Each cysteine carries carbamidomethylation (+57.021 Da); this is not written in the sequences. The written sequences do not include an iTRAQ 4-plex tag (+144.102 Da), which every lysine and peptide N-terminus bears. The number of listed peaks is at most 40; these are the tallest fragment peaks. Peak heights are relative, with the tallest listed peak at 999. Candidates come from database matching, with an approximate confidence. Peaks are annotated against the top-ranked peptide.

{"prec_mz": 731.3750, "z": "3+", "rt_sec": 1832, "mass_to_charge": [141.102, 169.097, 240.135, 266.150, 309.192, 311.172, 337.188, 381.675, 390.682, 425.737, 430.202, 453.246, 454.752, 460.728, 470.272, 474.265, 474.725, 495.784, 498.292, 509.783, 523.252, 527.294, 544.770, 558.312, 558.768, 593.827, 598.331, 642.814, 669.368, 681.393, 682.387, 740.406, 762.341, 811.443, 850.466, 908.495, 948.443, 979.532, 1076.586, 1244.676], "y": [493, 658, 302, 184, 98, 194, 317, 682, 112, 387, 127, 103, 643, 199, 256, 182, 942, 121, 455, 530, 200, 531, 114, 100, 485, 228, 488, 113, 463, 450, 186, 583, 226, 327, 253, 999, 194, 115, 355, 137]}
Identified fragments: 908.495 = y10; 474.725 = b7 2+; 381.675 = b5-H2O 2+; 169.097 = PA internal; 454.752 = y10 2+; 740.406 = y8; 527.294 = y5; 509.783 = b9-H3PO4 2+; 141.102 = PA-CO internal; 598.331 = y6; 558.768 = b9 2+; 669.368 = y7; 498.292 = b3-H3PO4; 425.737 = b7-H3PO4 2+; 1076.586 = y12; 811.443 = y9; 337.188 = PAPA internal; 240.135 = APA internal; 470.272 = y4; 850.466 = b7-H3PO4; 593.827 = b11-H3PO4 2+; 762.341 = b5-H2O; 523.252 = b8 2+; 948.443 = b7; 311.172 = APAA internal; 266.150 = PAP internal; 474.265 = b8-H3PO4 2+; 1244.676 = y14; 430.202 = b6-H2O 2+; 979.532 = y11; 642.814 = b11 2+; 390.682 = b5 2+; 453.246 = y4-NH3; 558.312 = b10-H3PO4 2+
Best match: QRS[+79.9663]PSPAPAPAPAAAAGPPTR, probability 90%; QRSPS[+79.9663]PAPAPAPAAAAGPPTR, probability 10%
Positional isomers that this scan does not fully resolve.
Mods: phosphorylation on S3
Monoisotopic mass: 2191.1021 Da
Precursor error: +0.5 ppm
Backbone bonds with an ion: 12 of 20
Source protein: Splicing factor, arginine/serine-rich 19 (SCAF1, Q9H7N4)
Species: Homo sapiens
Neutral mass: 2191.103 Da
Stretches of unproven order: Q1-S5, P6-A7, P18-R21

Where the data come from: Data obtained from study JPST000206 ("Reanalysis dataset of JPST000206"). This one is from Homo sapiens. Conditions of this sample: strain: HCT116; material: cells; extract: IMAC phosphopeptide enrichment; itraq mix: metastatic clone (116, 117) and non-metastatic parent clone (114, 115). The proteins had been digested by trypsin. Recorded on LTQ Orbitrap Velos.